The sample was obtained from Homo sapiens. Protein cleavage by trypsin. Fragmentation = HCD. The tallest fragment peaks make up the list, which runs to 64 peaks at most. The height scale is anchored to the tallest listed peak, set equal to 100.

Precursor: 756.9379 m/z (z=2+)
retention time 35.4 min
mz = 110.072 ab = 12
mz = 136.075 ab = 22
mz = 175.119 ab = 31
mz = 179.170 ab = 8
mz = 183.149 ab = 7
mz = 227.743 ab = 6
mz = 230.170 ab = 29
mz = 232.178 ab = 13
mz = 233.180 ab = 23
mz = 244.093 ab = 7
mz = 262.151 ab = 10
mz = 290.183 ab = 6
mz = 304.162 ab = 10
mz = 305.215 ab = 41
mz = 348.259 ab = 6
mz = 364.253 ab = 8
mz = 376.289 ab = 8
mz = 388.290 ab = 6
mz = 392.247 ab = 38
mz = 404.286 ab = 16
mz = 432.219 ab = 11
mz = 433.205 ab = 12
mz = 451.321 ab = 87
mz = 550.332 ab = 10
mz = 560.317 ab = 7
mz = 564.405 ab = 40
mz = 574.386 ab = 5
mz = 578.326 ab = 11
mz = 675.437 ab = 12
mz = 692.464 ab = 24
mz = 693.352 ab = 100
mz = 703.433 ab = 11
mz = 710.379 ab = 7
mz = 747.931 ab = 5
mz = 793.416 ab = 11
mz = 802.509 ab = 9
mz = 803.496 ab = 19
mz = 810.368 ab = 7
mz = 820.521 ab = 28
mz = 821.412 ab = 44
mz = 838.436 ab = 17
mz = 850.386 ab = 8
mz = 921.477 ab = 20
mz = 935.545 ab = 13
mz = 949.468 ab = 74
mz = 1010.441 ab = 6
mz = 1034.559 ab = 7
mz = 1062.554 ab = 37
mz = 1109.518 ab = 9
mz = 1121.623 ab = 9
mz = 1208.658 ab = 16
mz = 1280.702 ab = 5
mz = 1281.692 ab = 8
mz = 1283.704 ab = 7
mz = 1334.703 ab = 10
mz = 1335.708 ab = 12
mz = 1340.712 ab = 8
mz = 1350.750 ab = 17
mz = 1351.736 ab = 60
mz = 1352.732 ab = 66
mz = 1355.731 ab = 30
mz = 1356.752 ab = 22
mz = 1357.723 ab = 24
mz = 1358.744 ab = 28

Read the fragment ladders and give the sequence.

Neutral mass 1511.861 Da (precursor m/z 756.9379, 2+).

y ladder from the C-terminus, baseline water + proton = 19.018:
y1 451.321: +432.303 = K(+304.21)
y2 564.405: +113.084 = L/I
y3 692.464: +128.059 = Q
y4 820.521: +128.057 = Q
y5 935.545: +115.024 = D
y6 1121.623: +186.078 = W
Intact peptide (MH+) less the final y ion: 391.25 = S with the terminal +304.21

Reading from the N-terminal end, the b series starts at a proton (1.007):
b1 392.247: +391.240 = S with the terminal +304.21
b2 578.326: +186.079 = W
b3 693.352: +115.026 = D
b4 821.412: +128.060 = Q
b5 949.468: +128.056 = Q
b6 1062.554: +113.086 = L/I
Remainder from the last b ion to MH+ minus water: 432.30 = K(+304.21)

For the matched peptide, (tmtpro)-SWDQQIK(tmtpro), the calculated mass is 1511.859 Da. The steps do not tell L from I, so the letters chosen there are not shown by the ladders.

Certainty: secure, 99%
Ion assignments: 244.093 -> int DQ; 305.215 -> whole tag; 364.253 -> a1; 392.247 -> b1; 451.321 -> y1; 550.332 -> a2; 560.317 -> b2-H2O; 564.405 -> y2; 578.326 -> b2; 675.437 -> y3-NH3; 692.464 -> y3; 693.352 -> b3; 747.931 -> parent-H2O²⁺; 793.416 -> a4; 802.509 -> y4-H2O; 803.496 -> y4-NH3; 820.521 -> y4; 821.412 -> b4; 921.477 -> a5; 935.545 -> y5; 949.468 -> b5; 1034.559 -> a6; 1062.554 -> b6; 1121.623 -> y6